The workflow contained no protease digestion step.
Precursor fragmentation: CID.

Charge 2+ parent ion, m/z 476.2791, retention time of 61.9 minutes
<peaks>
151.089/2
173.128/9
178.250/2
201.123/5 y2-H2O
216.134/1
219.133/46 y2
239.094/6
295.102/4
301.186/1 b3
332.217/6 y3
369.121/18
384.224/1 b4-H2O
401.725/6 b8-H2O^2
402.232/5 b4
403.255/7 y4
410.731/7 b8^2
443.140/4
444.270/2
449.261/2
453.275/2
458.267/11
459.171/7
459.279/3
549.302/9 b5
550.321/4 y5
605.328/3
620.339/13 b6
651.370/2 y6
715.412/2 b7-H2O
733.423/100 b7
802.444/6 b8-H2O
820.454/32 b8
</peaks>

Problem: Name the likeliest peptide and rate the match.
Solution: KTATFAISI
Probability correct: 0.99

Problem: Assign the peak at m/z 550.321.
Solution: The ion observed at m/z 550.321 is y5. It represents the last 5 residues (FAISI), charge 1+.

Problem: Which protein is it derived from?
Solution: Eukaryotic initiation factor 4A-I (EIF4A1, P60842), residues 82 to 90; it is shared, with other genes numbering 1.

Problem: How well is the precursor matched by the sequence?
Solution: Calc. m/z 476.2791, error 0.0 ppm.